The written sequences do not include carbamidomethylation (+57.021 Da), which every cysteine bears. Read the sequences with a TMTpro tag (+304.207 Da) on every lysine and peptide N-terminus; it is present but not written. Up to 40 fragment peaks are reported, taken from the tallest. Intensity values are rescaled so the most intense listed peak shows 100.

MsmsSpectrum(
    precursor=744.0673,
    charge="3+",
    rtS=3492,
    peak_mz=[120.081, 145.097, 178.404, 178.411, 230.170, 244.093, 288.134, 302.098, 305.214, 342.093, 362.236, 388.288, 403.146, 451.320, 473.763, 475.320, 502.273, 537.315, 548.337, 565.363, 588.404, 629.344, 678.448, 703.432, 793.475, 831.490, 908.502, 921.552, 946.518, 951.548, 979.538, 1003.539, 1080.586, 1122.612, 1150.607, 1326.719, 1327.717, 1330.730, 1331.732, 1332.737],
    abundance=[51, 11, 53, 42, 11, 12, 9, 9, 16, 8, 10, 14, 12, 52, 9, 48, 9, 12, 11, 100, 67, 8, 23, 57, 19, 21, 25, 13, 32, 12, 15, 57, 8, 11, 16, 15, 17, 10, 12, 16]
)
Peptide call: GLLDQN[+0.9840]GFTADDINK, probability 0.99
PTMs: deamidation on N6; Monoisotopic mass: 2229.1774 Da; Intensity explained: 71%; Bond coverage: 14 of 14; Order not fixed by the main ion series: none
Annotation:
y1+ 451.320
y2+ 565.363
y3+ 678.448
y4+ 793.475
y5+ 908.502
y6+ 979.538
y7+ 1080.586
b1+ 362.236
b2+ 475.320
b3+ 588.404
b4+ 703.432
b5+ 831.490
b6+ 946.518
b7+ 1003.539
b8+ 1150.607
y2-NH3+ 548.337
a8+ 1122.612
internal-DQ 244.093
internal-ADD 302.098
internal-TADD 403.146
immonium F 120.081
cleaved tag 305.214

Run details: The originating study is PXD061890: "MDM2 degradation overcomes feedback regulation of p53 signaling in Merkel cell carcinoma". The sample was obtained from Homo sapiens. Cleaved with trypsin. Spectra from Orbitrap Fusion Lumos, fragmentation method HCD.